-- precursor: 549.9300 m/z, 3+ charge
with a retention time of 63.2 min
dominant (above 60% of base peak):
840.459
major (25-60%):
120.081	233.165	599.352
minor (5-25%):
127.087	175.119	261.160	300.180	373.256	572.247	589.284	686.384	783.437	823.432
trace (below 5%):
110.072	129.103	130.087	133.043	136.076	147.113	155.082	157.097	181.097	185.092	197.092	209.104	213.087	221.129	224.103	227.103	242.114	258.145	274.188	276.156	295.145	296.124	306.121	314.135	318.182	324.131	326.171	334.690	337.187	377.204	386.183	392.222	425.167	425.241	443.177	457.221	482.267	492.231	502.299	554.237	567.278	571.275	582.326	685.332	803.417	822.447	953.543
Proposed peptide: TFHADIC(+57.02)TLPDTEK (confidence 0.99)
PTMs: carbamidomethylation on C7 | Chemical formula: C71H110N18O25S | Explained intensity: 28% | Bond coverage: 10 of 13 | From protein: Albumin (ALB, P02769) | Residues: 531-544 | Species: Bos taurus | Specificity: one end was not made by the enzyme | Order taken from the database: T1-H3, T8-L9
Explained peaks:
  147.113 y1
  276.156 y2
  377.204 y3
  492.231 y4
  589.284 y5
  295.145 y5²⁺
  803.417 y7
  386.183 b3
  457.221 b4
  572.247 b5
  685.332 b6
  129.103 y1-H2O
  130.087 y1-NH3
  258.145 y2-H2O
  571.275 y5-H2O
  554.237 b5-H2O
  221.129 a2
  296.124 int(PDT-H2O)
  314.135 int(PDT)
  324.131 int(HAD)
  326.171 int(LPD)
  443.177 int(PDTE)
  110.072 imm. H
  120.081 imm. F
  133.043 imm. C(cam)

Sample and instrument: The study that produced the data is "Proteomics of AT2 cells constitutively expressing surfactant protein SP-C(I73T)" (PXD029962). Species sampled: Mus musculus. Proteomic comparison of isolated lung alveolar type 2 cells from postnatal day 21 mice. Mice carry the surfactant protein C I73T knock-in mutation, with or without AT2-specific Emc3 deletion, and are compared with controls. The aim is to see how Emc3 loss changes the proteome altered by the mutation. The sample: strain: C57BL/6J; material: isolated lung alveolar type 2 cells; genotype: wild type (WT/CreERT). Proteins were proteolysed with trypsin. Mass spectrometer Q Exactive HF, fragmentation HCD.